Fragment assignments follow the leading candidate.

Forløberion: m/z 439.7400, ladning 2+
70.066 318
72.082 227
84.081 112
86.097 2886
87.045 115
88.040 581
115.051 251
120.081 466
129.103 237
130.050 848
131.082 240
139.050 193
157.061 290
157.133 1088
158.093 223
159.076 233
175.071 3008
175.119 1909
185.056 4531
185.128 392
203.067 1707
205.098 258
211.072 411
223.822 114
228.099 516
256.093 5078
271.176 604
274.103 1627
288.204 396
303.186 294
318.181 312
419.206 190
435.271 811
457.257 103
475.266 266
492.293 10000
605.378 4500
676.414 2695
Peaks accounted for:
86.097,immonium L/I
88.040,immonium D
120.081,immonium F
157.133,AI-28 internal
158.093,y1-17
175.071,a2
175.119,y1
185.056,b2-18
185.128,AI internal
203.067,b2
205.098,GF internal
256.093,b3-18
271.176,y2-17
274.103,b3
288.204,y2
318.181,IGF internal
435.271,y3
475.266,y4-17
492.293,y4
605.378,y5
676.414,y6
Candidate peptides:
1. SDAIGFLR (confidence 55%)
2. SDAGIFLR (confidence 20%)
Two adjacent residues could be the other way round.

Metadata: Organism(s): Verticillium dahliae JR2. Conditions of this sample: strain: JR2; material: mycelium; medium: simulated xylem medium; time: 2 days; extract: GFP pull-down eluate. The proteins were cleaved with trypsin. For these measurements the instrument was Q Exactive HF. Charge deconvolution was applied to those fragments whose charge was readable.